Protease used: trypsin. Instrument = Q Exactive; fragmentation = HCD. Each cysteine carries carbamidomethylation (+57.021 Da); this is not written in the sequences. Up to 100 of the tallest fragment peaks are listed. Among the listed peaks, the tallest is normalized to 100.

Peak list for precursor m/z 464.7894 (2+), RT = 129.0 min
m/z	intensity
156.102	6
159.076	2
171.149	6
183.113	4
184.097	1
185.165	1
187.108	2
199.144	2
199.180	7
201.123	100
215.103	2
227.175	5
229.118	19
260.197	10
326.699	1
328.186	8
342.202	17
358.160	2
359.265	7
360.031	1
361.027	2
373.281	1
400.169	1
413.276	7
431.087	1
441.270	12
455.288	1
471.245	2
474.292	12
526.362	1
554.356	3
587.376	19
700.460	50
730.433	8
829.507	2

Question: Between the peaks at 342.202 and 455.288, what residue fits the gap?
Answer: The gap is 113.086, which matches leucine or isoleucine (L/I), residue mass 113.084.

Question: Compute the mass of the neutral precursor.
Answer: Neutral mass = 2 × (m/z − 1.00728) = 927.564 Da.

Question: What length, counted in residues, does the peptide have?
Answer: Residue count: 8.

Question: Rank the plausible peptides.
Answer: DILIDVLK, secure

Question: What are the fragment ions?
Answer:
187.11 → int. DV-28
199.18 → int. IL-28
201.12 → a2
215.10 → int. DV
227.18 → int. IL
229.12 → b2
260.20 → y2
328.19 → int. IDV
342.20 → b3
359.27 → y3
441.27 → int. LIDV
455.29 → b4
474.29 → y4
587.38 → y5
700.46 → y6

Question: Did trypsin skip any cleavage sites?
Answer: No missed cleavages.

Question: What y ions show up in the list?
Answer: y2, y3, y4, y5 and y6.

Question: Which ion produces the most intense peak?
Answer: For m/z 201.123, the assignment is a2: the first 2 residues (DI), charge 1+, minus CO.

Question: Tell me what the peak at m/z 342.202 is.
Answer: Ion: b3. m/z: 342.202. Corresponds to the first 3 residues (DIL), charge 1+.